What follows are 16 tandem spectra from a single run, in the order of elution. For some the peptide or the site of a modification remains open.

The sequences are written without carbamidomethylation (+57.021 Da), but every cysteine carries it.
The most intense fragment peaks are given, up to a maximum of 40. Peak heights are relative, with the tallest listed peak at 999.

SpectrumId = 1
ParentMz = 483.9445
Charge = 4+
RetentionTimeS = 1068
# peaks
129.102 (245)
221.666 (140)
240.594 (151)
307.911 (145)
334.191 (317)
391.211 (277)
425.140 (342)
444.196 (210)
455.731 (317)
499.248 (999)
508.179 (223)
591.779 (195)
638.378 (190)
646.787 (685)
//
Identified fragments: y6(2+) at 334.19; y7(2+) at 391.21; y8(2+) at 455.73; y9(2+) at 499.25; b4 at 425.14; b5-H3PO4 at 508.18
Proposed sequence: HDDGT[Phospho]QSDSENAGAHRR
Match confidence: 50%
Other candidates: HDDGTQS[Phospho]DSENAGAHRR (35%)
Protein: Centrosomal protein of 170 kDa (CEP170, Q5SW79)

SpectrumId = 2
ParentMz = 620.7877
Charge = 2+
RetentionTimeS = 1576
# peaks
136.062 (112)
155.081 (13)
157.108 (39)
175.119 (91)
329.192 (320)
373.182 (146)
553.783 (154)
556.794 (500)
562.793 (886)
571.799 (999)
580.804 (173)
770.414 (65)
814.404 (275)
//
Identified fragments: y1 at 175.12; y3 at 329.19; b3 at 373.18; y1-H2O at 157.11; y8-H3PO4 at 770.41; b8-H3PO4 at 814.40; p-H3PO4(2+) at 571.80; internal-PG at 155.08
Proposed sequence: RTDALTSS[Phospho]PGR
Match confidence: 75%
Other candidates: RTDALTS[Phospho]SPGR (10%); RTDALT[Phospho]SSPGR (5%)
Protein: DNA replication licensing factor MCM2 (MCM2, P49736)

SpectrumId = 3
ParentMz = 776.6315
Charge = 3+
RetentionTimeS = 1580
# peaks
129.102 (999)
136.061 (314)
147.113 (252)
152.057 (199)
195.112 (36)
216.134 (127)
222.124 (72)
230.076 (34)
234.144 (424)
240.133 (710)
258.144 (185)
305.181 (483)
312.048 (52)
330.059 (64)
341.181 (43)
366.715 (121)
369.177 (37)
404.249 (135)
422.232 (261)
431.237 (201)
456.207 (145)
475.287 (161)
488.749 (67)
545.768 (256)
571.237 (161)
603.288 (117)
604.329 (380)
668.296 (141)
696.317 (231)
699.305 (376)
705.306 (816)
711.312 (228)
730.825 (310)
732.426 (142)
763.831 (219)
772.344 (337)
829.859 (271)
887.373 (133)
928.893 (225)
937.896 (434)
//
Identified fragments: y1 at 147.11; y2 at 234.14; y3 at 305.18; y4 at 404.25; y5 at 475.29; y6 at 604.33; y7 at 732.43; y7(2+) at 366.72; y8(2+) at 431.24; y9(2+) at 488.75; y10(2+) at 545.77; y11(2+) at 603.29; y13(2+) at 696.32; b2 at 258.14; y1-H2O at 129.10; y2-H2O at 216.13; y8-H2O(2+) at 422.23; y14-H3PO4(2+) at 730.83; b2-H2O at 240.13; b3-H3PO4 at 341.18; b4-H3PO4 at 456.21; b5-H3PO4 at 571.24; internal-DN at 230.08
Proposed sequence: EKT[Phospho]DDTS[Phospho]GEDNDEKEAVASK
Match confidence: 65%
Other candidates: EKTDDT[Phospho]S[Phospho]GEDNDEKEAVASK (30%)
Protein: Nuclear receptor corepressor 2 (NCOR2, Q9Y618)

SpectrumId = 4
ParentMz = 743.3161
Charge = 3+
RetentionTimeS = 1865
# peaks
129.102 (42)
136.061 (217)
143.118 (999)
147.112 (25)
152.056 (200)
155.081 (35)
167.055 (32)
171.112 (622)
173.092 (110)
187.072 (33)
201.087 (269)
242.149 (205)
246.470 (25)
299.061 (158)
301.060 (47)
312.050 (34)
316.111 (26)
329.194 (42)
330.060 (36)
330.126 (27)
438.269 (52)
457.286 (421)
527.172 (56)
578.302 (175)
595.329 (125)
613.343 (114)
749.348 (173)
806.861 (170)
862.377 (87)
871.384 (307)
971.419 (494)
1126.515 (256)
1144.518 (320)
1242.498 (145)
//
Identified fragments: y1 at 147.11; y4 at 457.29; y11 at 1242.50; b2 at 171.11; b3 at 242.15; y1-H2O at 129.10; y6-H3PO4 at 613.34; y11-H3PO4 at 1144.52; a2 at 143.12; internal-PG at 155.08; internal-AE-CO at 173.09; internal-GE at 187.07; internal-AE at 201.09; internal-GEE at 316.11; internal-AEE at 330.13
Proposed sequence: AVAEEDNGSIGEETDSS[Phospho]PGRK
Match confidence: 80%
Other candidates: AVAEEDNGSIGEETDS[Phospho]SPGRK (5%)
Protein: Stromal interaction molecule 1 (STIM1, Q13586)

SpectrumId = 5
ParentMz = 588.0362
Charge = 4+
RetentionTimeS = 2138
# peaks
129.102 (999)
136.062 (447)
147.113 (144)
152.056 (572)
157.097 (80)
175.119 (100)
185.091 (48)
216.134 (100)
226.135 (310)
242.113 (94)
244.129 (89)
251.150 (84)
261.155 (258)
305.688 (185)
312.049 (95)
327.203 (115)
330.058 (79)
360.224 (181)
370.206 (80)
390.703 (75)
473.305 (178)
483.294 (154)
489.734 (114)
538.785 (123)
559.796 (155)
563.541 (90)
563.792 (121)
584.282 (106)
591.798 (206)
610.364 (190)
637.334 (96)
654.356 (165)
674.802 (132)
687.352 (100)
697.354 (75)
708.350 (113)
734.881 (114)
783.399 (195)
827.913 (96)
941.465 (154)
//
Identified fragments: y1 at 147.11; y2 at 261.16; y3 at 360.22; y4 at 473.31; y5 at 610.36; y5(2+) at 305.69; b3(2+) at 157.10; b4 at 370.21; b5 at 483.29; b7 at 654.36; b8 at 783.40; b10 at 941.47; y1-H2O at 129.10; y2-NH3 at 244.13; y10-H3PO4(2+) at 591.80; y13-H3PO4(2+) at 734.88; y15-H3PO4(2+) at 827.91; b7-NH3 at 637.33; p-H3PO4(4+) at 563.54; internal-PSG at 242.11; internal-LVN at 327.20; p-H3PO4(4+) 13C at 563.79
Proposed sequence: KPSGLNGEASKS[Phospho]QEM[Oxidation]VHLVNK
Match confidence: 95%
Other candidates: none found
Monoisotopic mass: 2348.1196 Da; Error: -1.6 ppm; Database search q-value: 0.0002; Protein: CD44 antigen (CD44, P16070); Residues the ladder does not order: K1-S3, N6-G7, A9-S10, K11-V16

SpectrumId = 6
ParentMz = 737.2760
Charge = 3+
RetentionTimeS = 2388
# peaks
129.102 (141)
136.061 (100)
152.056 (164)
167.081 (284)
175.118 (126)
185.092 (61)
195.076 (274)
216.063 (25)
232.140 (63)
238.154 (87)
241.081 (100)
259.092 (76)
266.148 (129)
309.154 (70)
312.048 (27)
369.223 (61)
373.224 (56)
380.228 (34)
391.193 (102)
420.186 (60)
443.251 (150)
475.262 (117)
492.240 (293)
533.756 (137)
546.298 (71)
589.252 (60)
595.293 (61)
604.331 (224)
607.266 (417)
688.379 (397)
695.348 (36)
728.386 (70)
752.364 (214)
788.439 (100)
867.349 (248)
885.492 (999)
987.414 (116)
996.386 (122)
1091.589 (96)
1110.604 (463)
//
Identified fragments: y1 at 175.12; y3 at 391.19; y4 at 492.24; y5 at 607.27; y7 at 867.35; y8 at 996.39; b3 at 373.22; y5-H2O at 589.25; b9-H3PO4 at 987.41
Proposed sequence: KMLGEDS[Phospho]DEEEEMDTSER
Match confidence: 90%
Other candidates: none found
Monoisotopic mass: 2208.8076 Da; Error: -0.6 ppm; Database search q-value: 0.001; Protein: Kanadaptin (SLC4A1AP, Q9BWU0); Residues the ladder does not order: K1-L3, G4-E10, E12-M13, S16-E17

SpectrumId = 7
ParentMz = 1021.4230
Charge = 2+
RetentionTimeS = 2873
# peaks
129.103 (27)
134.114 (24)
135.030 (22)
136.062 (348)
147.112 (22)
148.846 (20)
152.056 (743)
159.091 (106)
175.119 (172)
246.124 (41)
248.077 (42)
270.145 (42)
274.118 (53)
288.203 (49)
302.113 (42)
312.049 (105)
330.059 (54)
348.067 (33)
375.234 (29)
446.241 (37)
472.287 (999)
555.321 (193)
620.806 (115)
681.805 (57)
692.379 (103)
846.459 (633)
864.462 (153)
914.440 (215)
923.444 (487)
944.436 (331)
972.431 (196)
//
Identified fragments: y1 at 175.12; y2 at 288.20; y3 at 375.23; y4 at 472.29; y8 at 944.44; y5-H3PO4 at 555.32; y6-H3PO4 at 692.38; y8-H3PO4 at 846.46; b3-H2O at 270.15; p-H3PO4(2+) at 972.43; internal-SW-CO at 246.12; internal-SW at 274.12; internal-WD at 302.11; Imm-W at 159.09
Proposed sequence: LSSWDQAET[Phospho]PGHT[Phospho]PSLR
Match confidence: 60%
Other candidates: LSS[Phospho]WDQAETPGHT[Phospho]PSLR (15%); LS[Phospho]SWDQAETPGHT[Phospho]PSLR (10%)
Protein: Splicing factor 3B subunit 1 (SF3B1, O75533)

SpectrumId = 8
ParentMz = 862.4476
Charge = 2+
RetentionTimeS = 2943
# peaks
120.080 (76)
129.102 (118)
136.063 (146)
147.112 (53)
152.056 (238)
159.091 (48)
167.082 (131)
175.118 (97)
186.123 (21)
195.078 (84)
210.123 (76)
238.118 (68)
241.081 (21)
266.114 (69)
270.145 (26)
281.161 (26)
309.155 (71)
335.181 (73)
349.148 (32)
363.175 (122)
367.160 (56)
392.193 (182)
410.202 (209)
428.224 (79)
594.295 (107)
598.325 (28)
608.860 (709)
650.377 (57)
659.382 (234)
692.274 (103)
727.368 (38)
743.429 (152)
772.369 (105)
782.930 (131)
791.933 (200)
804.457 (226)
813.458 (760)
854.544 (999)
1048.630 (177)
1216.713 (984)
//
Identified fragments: y1 at 175.12; y8 at 854.54; y10 at 1048.63; y12 at 1216.71; y12(2+) at 608.86; y13(2+) at 659.38; y15(2+) at 743.43; y13-H2O(2+) at 650.38; b3-H3PO4 at 238.12; b4-H3PO4 at 309.16; b5-H3PO4 at 410.20; b9-H3PO4 at 772.37; p-H3PO4(2+) at 813.46; internal-PAT at 270.15; internal-PAGH at 363.18
Proposed sequence: AS[Phospho]PATPAGHPVSGLLLR
Match confidence: 85%
Other candidates: something unlisted (15%)
Monoisotopic mass: 1722.8818 Da; Error: -0.7 ppm; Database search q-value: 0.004; Protein: Fibrosin-1-like protein (FBRSL1, Q9HCM7); Residues the ladder does not order: A1-S2, P3-A4, P6-A7, G8-H9, P10-L16

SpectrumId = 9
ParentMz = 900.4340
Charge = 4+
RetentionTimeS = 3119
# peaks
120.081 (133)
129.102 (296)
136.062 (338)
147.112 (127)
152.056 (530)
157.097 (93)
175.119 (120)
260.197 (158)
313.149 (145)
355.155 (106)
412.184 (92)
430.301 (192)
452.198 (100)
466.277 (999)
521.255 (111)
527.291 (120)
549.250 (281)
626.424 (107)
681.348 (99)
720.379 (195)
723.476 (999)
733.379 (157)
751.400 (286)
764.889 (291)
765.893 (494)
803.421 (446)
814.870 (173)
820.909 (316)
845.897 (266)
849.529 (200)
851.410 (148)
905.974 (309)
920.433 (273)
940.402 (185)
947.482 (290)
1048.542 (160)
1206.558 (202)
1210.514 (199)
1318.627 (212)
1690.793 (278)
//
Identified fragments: y1 at 147.11; y2 at 260.20; y4 at 430.30; y6 at 626.42; y7 at 723.48; y10 at 1048.54; b7 at 751.40; b17 at 1690.79; b17(2+) at 845.90; y1-H2O at 129.10; y18-H3PO4(2+) at 905.97; b7-H2O at 733.38; b14-H2O at 1318.63; internal-PSQ at 313.15; internal-GPEQ at 412.18; internal-PPPC at 452.20; internal-PPPPC at 549.25
Proposed sequence: EDKPPLAPSGGTEGPEQPPPPCPSQTGS[Phospho]PPVGLIK
Match confidence: 90%
Other candidates: none found
Monoisotopic mass: 3597.7062 Da; Error: +0.2 ppm; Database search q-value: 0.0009; Protein: Ataxin-2-like protein (ATXN2L, Q8WWM7); Residues the ladder does not order: E1-A7, P8-Q17, P18-Q25, T26-S28, P30-V31, G32-L33

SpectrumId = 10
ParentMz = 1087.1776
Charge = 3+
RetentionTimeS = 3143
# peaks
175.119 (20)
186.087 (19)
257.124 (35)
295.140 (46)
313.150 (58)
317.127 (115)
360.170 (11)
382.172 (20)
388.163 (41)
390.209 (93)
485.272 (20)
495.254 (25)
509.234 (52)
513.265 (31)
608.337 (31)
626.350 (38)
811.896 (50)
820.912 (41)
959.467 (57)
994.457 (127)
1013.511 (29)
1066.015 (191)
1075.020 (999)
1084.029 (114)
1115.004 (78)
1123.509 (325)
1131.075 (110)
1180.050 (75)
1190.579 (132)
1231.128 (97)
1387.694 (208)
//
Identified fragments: y1 at 175.12; y3 at 390.21; y9 at 994.46; y11 at 1190.58; b3 at 317.13; b4 at 388.16; b10 at 1013.51; y15-H3PO4(2+) at 820.91; y20-H3PO4(2+) at 1075.02; y20-H2O(2+) at 1115.00; y26-H3PO4(2+) at 1387.69; a4 at 360.17; internal-GQ at 186.09; internal-GQA at 257.12; internal-PSQ-H2O at 295.14; internal-PSQ at 313.15; internal-PPAQD at 509.23; internal-PSQSL at 513.27; internal-PSQSLL at 626.35
Proposed sequence: MGQAPSQSLLPPAQDQPRS[Phospho]PVPSAFSDQSR
Match confidence: 90%
Other candidates: none found
Monoisotopic mass: 3258.5129 Da; Error: -0.6 ppm; Protein: Serine/arginine repetitive matrix protein 2 (SRRM2, Q9UQ35); Residues the ladder does not order: M1-Q3, P5-L10, P11-S19, P20-V21, P22-D27, Q28-S29

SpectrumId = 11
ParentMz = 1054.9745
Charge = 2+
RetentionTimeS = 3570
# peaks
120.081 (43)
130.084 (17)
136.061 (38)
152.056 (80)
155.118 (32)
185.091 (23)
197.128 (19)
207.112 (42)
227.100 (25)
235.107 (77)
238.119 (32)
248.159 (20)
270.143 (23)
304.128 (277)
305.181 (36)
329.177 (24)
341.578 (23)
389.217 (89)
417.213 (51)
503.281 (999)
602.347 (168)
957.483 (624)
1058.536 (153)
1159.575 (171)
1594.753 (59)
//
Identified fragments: y2 at 248.16; y3 at 305.18; y5 at 503.28; y6 at 602.35; y9 at 957.48; y10 at 1058.54; y11 at 1159.58; y15 at 1594.75; b2 at 235.11; y1-NH3 at 130.08; b3-H3PO4 at 304.13; b4-H3PO4 at 417.21; a2 at 207.11; internal-VP at 197.13; internal-PE at 227.10; Imm-F at 120.08
Proposed sequence: SFS[Phospho]LSSNFTTPEEVPTGTK
Match confidence: 95%
Other candidates: none found
Monoisotopic mass: 2107.9351 Da; Error: -0.3 ppm; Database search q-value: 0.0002; Protein: Zinc finger protein with KRAB and SCAN domains 1 (ZKSCAN1, P17029); Residues the ladder does not order: S1-F2, S3-L4, S5-F8, P11-E13, P15-T16, T18-K19

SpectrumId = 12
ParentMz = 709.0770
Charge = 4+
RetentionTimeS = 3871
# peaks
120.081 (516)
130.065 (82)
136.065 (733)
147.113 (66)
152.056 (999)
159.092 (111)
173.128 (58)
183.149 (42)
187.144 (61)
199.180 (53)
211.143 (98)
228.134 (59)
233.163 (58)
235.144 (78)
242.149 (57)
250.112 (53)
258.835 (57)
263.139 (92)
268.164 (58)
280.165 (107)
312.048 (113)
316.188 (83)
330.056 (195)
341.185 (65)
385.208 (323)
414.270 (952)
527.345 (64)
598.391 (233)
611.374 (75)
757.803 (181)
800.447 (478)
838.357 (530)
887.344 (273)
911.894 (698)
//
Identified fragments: y1 at 147.11; y4 at 414.27; y6 at 598.39; y8 at 800.45; b16(2+) at 887.34; b16-H3PO4(2+) at 838.36; b17-H3PO4(2+) at 911.89; internal-IP-CO at 183.15; internal-IP at 211.14; internal-IPG at 268.16; Imm-F at 120.08
Proposed sequence: GSDPS[Phospho]THQRPPSEMADFLSDAIPGLK
Match confidence: 30%
Other candidates: GSDPSTHQRPPS[Phospho]EMADFLSDAIPGLK (25%); GS[Phospho]DPSTHQRPPSEMADFLSDAIPGLK (20%); GSDPST[Phospho]HQRPPSEMADFLSDAIPGLK (10%)
Protein: TBC1 domain family member 15 (TBC1D15, Q8TC07)

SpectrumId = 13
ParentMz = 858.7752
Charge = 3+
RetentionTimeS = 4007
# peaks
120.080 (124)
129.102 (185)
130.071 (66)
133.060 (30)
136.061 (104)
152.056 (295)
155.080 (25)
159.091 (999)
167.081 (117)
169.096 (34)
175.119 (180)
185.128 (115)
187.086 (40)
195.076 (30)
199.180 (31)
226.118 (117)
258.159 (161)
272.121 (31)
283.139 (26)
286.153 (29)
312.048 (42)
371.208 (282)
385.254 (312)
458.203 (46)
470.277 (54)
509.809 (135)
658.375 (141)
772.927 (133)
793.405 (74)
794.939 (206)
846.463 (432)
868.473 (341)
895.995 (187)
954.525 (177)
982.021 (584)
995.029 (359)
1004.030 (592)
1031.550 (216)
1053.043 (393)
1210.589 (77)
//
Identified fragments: y1 at 175.12; y3 at 385.25; y14(2+) at 793.41; y19(2+) at 1053.04; b2 at 185.13; b3 at 371.21; b4 at 470.28; y9-H3PO4(2+) at 509.81; y12-H3PO4(2+) at 658.38; y15-H3PO4(2+) at 794.94; y16-H3PO4(2+) at 868.47; y19-H3PO4(2+) at 1004.03; internal-PA at 169.10; internal-WV-CO at 258.16; internal-VGD at 272.12; internal-WV at 286.15; internal-WVGD at 458.20; Imm-F at 120.08; Imm-W at 159.09
Proposed sequence: LAWVGDVFTATPAEPRPLTS[Phospho]PLR
Match confidence: 80%
Other candidates: LAWVGDVFTATPAEPRPLT[Phospho]SPLR (10%)
Protein: Protein PRRC2A (PRRC2A, P48634)

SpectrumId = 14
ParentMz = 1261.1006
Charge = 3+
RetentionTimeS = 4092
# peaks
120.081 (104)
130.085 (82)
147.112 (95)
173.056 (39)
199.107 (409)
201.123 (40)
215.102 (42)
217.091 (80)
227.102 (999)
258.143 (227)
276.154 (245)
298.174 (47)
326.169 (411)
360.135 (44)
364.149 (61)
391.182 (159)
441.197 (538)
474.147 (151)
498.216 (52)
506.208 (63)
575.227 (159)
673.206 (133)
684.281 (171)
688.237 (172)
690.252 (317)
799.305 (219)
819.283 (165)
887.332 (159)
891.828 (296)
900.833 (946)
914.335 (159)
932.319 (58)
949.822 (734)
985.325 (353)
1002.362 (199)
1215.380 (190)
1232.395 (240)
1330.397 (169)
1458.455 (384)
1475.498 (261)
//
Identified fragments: y1 at 147.11; y2 at 276.15; y3 at 391.18; y4 at 506.21; y5 at 673.21; b3 at 364.15; y1-NH3 at 130.09; y2-H2O at 258.14; y5-H3PO4 at 575.23; y6-H3PO4 at 690.25; y11-H3PO4 at 1330.40; y13-H3PO4 at 1458.46; y17-H3PO4(2+) at 949.82; internal-DLP at 326.17; internal-MNN at 360.14; internal-PEVD at 441.20; internal-PEVDG at 498.22; Imm-F at 120.08
Proposed sequence: FSEMMNNMGGDEDVDLPEVDGADDDS[Phospho]QDS[Phospho]DDEK
Match confidence: 90%
Other candidates: none found
Monoisotopic mass: 3780.2835 Da; Error: -0.9 ppm; Protein: Prostaglandin E synthase 3 (PTGES3, Q15185); Residues the ladder does not order: F1-E3, M4-D28

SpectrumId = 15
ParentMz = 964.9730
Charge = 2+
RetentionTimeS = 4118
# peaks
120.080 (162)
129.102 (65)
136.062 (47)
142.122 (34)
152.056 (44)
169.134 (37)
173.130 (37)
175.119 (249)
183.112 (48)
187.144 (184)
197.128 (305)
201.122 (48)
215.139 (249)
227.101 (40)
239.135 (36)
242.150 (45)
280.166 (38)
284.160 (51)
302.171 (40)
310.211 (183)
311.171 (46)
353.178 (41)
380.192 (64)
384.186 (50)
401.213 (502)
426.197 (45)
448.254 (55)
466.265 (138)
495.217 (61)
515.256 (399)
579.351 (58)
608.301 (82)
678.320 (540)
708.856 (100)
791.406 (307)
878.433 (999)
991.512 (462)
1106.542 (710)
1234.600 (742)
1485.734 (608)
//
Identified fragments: y1 at 175.12; y3 at 401.21; y4 at 515.26; y5 at 678.32; y6 at 791.41; y7 at 878.43; y8 at 991.51; y9 at 1106.54; y10 at 1234.60; b2 at 215.14; b4 at 495.22; y3-NH3 at 384.19; y12-H2O(2+) at 708.86; b2-H2O at 197.13; b3-H2O at 310.21; a2 at 187.14; internal-SL-CO at 173.13; internal-SL-H2O at 183.11; internal-SL at 201.12; internal-PE at 227.10; internal-LQ at 242.15
Proposed sequence: ITIS[Phospho]SLQDLSIYNPER
Match confidence: 65%
Other candidates: ITISS[Phospho]LQDLSIYNPER (30%)
Protein: Insulin-like growth factor 2 mRNA-binding protein 2 (IGF2BP2, Q9Y6M1)

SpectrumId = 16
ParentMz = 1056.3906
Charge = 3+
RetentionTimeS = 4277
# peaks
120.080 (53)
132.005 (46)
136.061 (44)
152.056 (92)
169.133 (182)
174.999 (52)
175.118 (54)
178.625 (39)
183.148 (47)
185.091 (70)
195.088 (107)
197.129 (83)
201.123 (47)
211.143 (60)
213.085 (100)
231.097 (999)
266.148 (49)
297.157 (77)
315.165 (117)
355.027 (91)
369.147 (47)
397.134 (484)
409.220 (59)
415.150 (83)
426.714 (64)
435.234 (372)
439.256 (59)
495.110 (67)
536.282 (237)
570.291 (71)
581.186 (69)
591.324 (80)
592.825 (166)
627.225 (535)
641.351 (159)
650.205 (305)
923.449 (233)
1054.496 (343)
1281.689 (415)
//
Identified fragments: y2 at 231.10; b2 at 195.09; b4 at 409.22; b8(2+) at 426.71; b9 at 923.45; b10 at 1054.50; y2-H2O at 213.09; y4-H3PO4 at 415.15; y4-H2O at 495.11; y6-H3PO4 at 627.23; b6-H2O at 591.32; internal-SL at 201.12
Proposed sequence: GHLTSLQDAMCETMEQQLS[Phospho]SDPDS[Phospho]DPD
Match confidence: 45%
Other candidates: GHLTSLQDAMCETMEQQLSS[Phospho]DPDS[Phospho]DPD (30%); GHLTSLQDAMCET[Phospho]MEQQLSSDPDS[Phospho]DPD (15%); something unlisted (10%)
Protein: Chaperone Ric-8A (RIC8A, Q9NPQ8)

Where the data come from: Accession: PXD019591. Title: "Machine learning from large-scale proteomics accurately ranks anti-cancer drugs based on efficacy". Species sampled: Homo sapiens. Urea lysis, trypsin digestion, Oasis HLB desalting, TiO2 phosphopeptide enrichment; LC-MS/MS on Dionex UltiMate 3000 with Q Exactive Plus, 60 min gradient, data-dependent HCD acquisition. The sample: material: cancer cell line. The digestion used trypsin. Tandem mass spectra were obtained on Q Exactive Plus.